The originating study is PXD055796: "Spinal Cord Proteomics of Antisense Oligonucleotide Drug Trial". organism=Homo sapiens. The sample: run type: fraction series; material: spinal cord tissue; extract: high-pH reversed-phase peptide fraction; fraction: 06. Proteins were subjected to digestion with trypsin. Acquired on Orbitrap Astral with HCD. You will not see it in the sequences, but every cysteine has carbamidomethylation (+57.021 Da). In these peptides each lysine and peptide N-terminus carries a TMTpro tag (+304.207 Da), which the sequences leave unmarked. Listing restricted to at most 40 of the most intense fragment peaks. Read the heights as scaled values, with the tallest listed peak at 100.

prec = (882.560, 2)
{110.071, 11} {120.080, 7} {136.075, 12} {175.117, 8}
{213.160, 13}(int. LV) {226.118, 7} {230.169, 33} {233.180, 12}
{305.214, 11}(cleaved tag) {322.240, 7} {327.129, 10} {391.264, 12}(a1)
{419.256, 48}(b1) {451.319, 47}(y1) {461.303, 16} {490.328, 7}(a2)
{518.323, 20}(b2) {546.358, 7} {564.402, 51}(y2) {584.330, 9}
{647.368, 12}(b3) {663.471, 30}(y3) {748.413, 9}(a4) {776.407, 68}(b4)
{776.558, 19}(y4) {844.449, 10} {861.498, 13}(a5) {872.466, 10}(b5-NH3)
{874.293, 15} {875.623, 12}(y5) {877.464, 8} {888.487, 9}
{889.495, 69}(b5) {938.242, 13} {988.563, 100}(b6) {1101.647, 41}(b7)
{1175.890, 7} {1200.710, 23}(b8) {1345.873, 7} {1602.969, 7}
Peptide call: NVEELVIVLK
Est. probability: 99%
Lower-ranked matches: nothing close
Formula: C69[13C]14H144N14[15N]4O22; Monoisotopic mass: 1763.1054 Da; Share of listed intensity explained: 74%; Cleavages seen: 9 of 9; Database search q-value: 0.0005; Source protein: Coatomer subunit beta (COPB1, P53618); Order taken from the database: none